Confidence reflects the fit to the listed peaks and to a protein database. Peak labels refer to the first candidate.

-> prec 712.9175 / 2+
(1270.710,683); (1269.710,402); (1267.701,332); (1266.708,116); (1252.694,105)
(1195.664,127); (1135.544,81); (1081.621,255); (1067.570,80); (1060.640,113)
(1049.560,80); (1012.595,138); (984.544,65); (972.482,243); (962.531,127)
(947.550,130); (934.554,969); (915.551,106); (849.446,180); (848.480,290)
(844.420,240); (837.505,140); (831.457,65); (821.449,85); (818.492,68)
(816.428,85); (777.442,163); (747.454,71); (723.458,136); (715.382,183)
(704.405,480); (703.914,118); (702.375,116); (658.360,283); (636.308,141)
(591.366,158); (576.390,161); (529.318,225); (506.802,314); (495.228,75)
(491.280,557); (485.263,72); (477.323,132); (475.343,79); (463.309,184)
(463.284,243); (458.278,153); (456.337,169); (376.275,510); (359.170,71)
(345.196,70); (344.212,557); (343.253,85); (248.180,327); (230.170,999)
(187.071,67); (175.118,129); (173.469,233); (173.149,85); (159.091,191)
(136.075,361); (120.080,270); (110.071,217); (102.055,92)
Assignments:
y1+ +K(tmt)	376.28
y2+ +S	463.31
y3+ +L	576.39
y4+ +F	723.46
y5+ +N	837.51
y6+ +P	934.55
y7+ +F	1081.62
b1+ +(tmt)-N	344.21
b2+ +F	491.28
b4+ +PN	702.38
b5+ +F	849.45
b6+ +L	962.53
b7+ +S	1049.56
a2+	463.28
a5+	821.45
precursor-H2O++	703.91
precursor-NH3++	704.41
internal FPN	359.17
imm(F)	120.08
cleaved tag	230.17
Best hit: (tmt)-NFPNFLSK(tmt) 99%
Modified residues: a TMT 6/10/11-plex tag on the N-terminus and a TMT 6/10/11-plex tag on K8; Monoisotopic mass: 1423.8229 Da; Cleavages seen: 7 of 7; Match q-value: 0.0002; Source protein: Alkaline phosphatase (CTHT_0001280, G0RZ10); Position in protein: 520-527; Stretches of unproven order: none

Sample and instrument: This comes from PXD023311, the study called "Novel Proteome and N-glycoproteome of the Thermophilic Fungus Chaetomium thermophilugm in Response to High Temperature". Species: Thermochaetoides thermophila. Recorded for this sample: strain: CGMCC 3.17990; material: mycelium; medium: CCM medium; time: 3 days growth; temperature: 30, 50 and 55 °C mixed in one TMT set; fraction: 14. The digest was prepared with trypsin. Note that the data were acquired on Q Exactive Plus with HCD fragmentation.